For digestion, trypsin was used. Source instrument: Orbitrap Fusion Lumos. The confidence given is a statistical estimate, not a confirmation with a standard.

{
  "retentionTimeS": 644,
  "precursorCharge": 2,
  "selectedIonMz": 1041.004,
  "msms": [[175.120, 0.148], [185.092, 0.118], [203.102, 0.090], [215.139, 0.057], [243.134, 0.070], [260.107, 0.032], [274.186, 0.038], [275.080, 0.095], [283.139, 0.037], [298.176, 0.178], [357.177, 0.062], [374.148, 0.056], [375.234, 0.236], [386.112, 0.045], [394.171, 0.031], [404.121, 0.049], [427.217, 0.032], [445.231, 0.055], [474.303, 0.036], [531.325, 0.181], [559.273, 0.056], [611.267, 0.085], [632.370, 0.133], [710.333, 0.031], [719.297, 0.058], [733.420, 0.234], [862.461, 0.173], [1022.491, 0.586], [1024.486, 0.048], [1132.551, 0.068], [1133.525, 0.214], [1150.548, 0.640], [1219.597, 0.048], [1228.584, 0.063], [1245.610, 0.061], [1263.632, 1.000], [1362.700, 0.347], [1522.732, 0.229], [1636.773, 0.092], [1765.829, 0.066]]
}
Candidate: TTLENC[+57.0215]VLQC[+57.0215]ETTGVTVR (0.99)
Modified residues: carbamidomethylation on C6 and carbamidomethylation on C10; Formula: C84H145N25O32S2; Matched intensity: 92%; Cleavages seen: 16 of 17
Identified fragments: 175.120 (y1), 185.092 (b2-H2O), 203.102 (b2), 215.139 (TL internal), 243.134 (LE internal), 260.107 (C[+57.0215]V internal), 274.186 (y2), 275.080 (NC[+57.0215] internal), 298.176 (b3-H2O), 357.177 (LEN internal), 374.148 (NC[+57.0215]V internal), 375.234 (y3), 386.112 (ENC[+57.0215]-H2O internal), 404.121 (ENC[+57.0215] internal), 427.217 (b4-H2O), 445.231 (b4), 474.303 (y4), 531.325 (y5), 559.273 (b5), 632.370 (y6), 719.297 (b6), 733.420 (y7), 862.461 (y8), 1022.491 (y9), 1133.525 (y10-NH3), 1150.548 (y10), 1263.632 (y11), 1362.700 (y12), 1522.732 (y13), 1636.773 (y14), 1765.829 (y15)